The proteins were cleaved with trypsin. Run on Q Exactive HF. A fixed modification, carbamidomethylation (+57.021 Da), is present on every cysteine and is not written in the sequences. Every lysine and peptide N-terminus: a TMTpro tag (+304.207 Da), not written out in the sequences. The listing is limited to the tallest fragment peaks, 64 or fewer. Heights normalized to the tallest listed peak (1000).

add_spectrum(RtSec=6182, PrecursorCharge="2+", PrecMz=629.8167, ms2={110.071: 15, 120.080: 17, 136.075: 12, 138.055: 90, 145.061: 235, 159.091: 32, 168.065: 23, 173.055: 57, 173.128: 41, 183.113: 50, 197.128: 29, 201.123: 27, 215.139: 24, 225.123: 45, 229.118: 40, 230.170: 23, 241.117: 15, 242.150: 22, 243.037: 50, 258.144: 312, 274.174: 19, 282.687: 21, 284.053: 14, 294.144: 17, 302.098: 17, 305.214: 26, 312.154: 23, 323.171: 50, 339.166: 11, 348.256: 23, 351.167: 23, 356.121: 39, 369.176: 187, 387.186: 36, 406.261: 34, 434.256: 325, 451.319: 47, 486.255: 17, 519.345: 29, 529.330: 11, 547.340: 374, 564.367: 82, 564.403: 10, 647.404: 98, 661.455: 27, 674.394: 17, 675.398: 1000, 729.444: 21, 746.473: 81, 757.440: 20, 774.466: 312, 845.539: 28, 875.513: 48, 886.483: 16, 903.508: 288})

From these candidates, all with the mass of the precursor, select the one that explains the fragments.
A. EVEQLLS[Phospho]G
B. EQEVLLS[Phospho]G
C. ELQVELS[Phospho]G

Option C.

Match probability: 0.99
Marked peaks:
mz,ion
145.06,y2-H3PO4
201.12,internal VE-CO
229.12,internal VE
242.15,internal LQ
243.04,y2
258.14,y3-H3PO4
305.21,whole tag
356.12,y3
387.19,y4-H3PO4
406.26,a1
434.26,b1
486.26,y5-H3PO4
519.35,a2
529.33,b2-H2O
547.34,b2
647.40,a3
675.40,b3
746.47,a4
757.44,b4-NH3
774.47,b4
875.51,a5
886.48,b5-NH3
903.51,b5